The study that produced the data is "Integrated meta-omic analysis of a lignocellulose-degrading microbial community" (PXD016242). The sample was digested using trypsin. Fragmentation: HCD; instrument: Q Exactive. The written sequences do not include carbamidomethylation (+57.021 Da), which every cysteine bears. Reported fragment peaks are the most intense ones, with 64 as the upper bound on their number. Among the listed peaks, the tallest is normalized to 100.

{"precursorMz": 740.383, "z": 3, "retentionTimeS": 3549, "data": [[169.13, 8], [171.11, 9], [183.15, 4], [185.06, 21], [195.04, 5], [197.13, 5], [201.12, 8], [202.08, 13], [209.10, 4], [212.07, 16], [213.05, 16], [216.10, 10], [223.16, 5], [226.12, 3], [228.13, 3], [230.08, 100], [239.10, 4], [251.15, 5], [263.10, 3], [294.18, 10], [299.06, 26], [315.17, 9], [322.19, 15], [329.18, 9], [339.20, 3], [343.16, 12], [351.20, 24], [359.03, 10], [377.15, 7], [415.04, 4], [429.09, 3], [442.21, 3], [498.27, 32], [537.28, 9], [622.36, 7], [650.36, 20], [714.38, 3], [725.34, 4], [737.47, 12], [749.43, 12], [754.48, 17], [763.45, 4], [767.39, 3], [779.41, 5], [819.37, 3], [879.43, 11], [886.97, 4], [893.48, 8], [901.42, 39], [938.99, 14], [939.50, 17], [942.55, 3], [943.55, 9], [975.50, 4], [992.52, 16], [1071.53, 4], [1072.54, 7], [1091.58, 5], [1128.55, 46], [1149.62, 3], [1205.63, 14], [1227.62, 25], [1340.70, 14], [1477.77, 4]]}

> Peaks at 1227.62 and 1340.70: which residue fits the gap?
The gap is 113.08, which matches leucine or isoleucine (L/I), residue mass 113.08.

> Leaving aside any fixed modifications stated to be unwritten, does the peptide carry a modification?
No, there is none to report.

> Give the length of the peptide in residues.
Peptide length = 21 residues.

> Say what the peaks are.
230.08 b2 | 1128.55 y11 | 901.42 y8 | 498.27 y4 | 1227.62 y12 | 351.20 y3 | 939.50 y18++ isotope | 213.05 b2-NH3 | 992.52 b9 | 212.07 b2-H2O | 322.19 int(LAH) | 1340.70 y13 | 1205.63 b12 | 938.99 y18++ | 202.08 a2 | 343.16 b3 | 879.43 b8 | 294.18 y2 | 216.10 int(SQ) | 171.11 int(GI) | 315.17 a3 | 329.18 int(ISQ) | 201.12 int(IS) | 251.15 int(HL) | 1091.58 b10 | 223.16 int(HL-CO) | 209.10 int(AH) | 975.50 b9-NH3 | 1071.53 y10 | 886.97 y17-NH3++ | 1477.77 y14 | 725.34 b7-NH3 | 228.13 int(NI) | 442.21 y8-H2O++

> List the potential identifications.
DNISQLAHLVGGICGSVFGFK (high, 99%)

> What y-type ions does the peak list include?
y2, y3, y4, y8, y10, y11, y12, y13, y14 and y18.